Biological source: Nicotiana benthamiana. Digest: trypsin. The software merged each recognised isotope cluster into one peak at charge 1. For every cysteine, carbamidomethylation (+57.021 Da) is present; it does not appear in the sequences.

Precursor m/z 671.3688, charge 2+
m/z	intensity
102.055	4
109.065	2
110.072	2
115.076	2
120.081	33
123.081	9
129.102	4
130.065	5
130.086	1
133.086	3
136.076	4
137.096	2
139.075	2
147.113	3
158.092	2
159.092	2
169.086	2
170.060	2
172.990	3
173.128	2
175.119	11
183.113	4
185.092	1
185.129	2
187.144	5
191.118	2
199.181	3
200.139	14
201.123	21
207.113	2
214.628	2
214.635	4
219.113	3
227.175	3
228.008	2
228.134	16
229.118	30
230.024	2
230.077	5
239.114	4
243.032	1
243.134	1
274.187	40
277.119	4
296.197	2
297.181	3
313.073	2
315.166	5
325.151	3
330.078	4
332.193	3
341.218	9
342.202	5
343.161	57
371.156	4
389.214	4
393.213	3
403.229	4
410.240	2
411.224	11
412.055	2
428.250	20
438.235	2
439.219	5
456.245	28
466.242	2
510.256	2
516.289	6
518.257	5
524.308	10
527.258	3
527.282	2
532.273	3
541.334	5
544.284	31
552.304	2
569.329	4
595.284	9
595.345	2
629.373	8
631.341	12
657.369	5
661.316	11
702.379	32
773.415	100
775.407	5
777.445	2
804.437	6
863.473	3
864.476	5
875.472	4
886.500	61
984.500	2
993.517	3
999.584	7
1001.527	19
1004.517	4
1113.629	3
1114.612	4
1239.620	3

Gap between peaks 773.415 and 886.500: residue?
The gap is 113.085, which matches leucine or isoleucine (L/I), residue mass 113.084.

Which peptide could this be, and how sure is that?
1) LDNLIAAIEDVR (prob. 0.90)

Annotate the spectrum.
102.06 (immonium E), 158.09 (y1-NH3), 175.12 (y1), 185.13 (int IA), 199.18 (int LI-CO), 200.14 (int NL-CO), 201.12 (a2), 227.18 (int LI), 228.13 (int NL), 229.12 (b2), 230.08 (int DN), 243.13 (int IE), 274.19 (y2), 315.17 (a3), 325.15 (b3-H2O), 341.22 (int NLI), 343.16 (b3), 389.21 (y3), 428.25 (a4), 438.24 (b4-H2O), 439.22 (b4-NH3), 456.25 (b4), 518.26 (y4), 541.33 (a5), 552.30 (b5-NH3), 569.33 (b5), 631.34 (y5), 702.38 (y6), 773.42 (y7), 886.50 (y8), 999.58 (y9), 1113.63 (y10)

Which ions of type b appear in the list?
b2, b3, b4 and b5.

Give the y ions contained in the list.
y1, y2, y3, y4, y5, y6, y7, y8, y9 and y10.

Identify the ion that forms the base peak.
The peak at m/z 773.415 is y7: the last 7 residues (AAIEDVR), charge 1+.